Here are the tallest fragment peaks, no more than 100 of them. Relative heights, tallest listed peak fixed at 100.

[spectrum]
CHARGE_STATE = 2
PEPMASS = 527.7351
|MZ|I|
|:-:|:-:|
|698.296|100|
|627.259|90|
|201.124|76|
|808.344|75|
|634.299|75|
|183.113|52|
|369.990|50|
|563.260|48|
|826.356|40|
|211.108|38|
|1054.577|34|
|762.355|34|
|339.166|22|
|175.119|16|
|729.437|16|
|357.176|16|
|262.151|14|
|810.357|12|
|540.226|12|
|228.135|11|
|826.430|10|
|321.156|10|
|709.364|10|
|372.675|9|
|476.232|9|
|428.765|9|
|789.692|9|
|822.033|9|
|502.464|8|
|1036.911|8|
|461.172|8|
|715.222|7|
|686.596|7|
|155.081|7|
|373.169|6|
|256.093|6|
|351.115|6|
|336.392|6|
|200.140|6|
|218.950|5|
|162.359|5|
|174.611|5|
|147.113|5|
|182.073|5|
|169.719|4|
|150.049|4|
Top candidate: EVQASMM[+15.9949]SR
Posterior probability: 50%
Other candidates: EVQASM[+15.9949]MSR (50%)
Too few site-determining ions to place the modification firmly.
From protein: Cytoskeleton-associated protein 4 (Ckap4, Q8BMK4); Position in protein: 275-283; Protein's organism: Mus musculus; Precursor neutral mass: 1053.456 Da
Annotation, taking the likeliest candidate: 175.119 is y1; 200.140 is internal VQ-CO; 201.124 is a2; 211.108 is b2-H2O; 228.135 is internal VQ; 262.151 is y2; 339.166 is b3-H2O; 357.176 is b3; 476.232 is y4-CH4SO; 540.226 is y4; 563.260 is y5-CH4SO; 627.259 is y5; 634.299 is y6-CH4SO; 698.296 is y6; 762.355 is y7-CH4SO; 808.344 is y7-H2O; 826.356 is y7

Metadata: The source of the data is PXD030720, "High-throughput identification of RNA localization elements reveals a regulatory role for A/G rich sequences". Sample organism: Mus musculus. Proteins were cut into peptides with trypsin. Mass spectrometer used: Q Exactive HF. Charge deconvolution was applied to those fragments whose charge was readable.